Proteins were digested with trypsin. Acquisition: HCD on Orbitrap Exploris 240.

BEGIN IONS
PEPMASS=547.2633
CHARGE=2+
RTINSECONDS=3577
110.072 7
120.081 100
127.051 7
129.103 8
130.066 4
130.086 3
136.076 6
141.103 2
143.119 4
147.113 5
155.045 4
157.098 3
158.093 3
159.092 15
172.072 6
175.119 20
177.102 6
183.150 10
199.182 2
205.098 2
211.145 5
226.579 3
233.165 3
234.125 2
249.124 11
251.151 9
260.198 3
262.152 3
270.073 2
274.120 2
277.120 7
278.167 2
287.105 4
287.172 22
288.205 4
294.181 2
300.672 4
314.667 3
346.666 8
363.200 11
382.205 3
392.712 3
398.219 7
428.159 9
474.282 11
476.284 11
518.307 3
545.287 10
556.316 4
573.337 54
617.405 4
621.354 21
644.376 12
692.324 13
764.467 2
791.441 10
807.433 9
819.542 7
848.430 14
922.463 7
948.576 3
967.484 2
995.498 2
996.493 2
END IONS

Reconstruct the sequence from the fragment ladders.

Precursor at m/z 547.2633 and 2+, hence neutral mass 1092.512 Da.

y series, read from the C-terminus, starting from water plus a proton (19.018):
y1 175.119: +156.101 = R
y2 288.205: +113.086 = L/I
y3 474.282: +186.077 = W
y4 621.354: +147.072 = F
y5 807.433: +186.079 = W
y6 922.463: +115.030 = D
Spacing between the final y ion and MH+: 171.06 = perhaps G + N (order unknown)

Sequence with mass gaps: [gap 171.06]DWFWLR. Leu and Ile weigh the same, so both are written L.

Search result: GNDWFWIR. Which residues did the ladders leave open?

The gap of 171.06 is GN, calculated 171.064.
The peptide's calculated mass is 1092.514 Da.

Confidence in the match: 0.99
Marked peaks: y(1) 175.119 | y(2) 288.205 | y(3) 474.282 | y(4) 621.354 | y(5) 807.433 | y(6) 922.463 | b(2) 172.072 | y(1)-NH3 158.093 | b(2)-NH3 155.045 | b(3)-NH3 270.073 | Imm-F 120.081 | Imm-W 159.092
Likely also present: LHFFM(+15.99)VGFAPLTSR/3 at m/z 546.95, with b(2) 251.151 | y(2) 262.152 | y(3) 363.200 | b(3) 398.219 | y(4) 476.284 | b(4) 545.287 | y(5) 573.337 | y(6) 644.376 | b(5) 692.324 | y(7) 791.441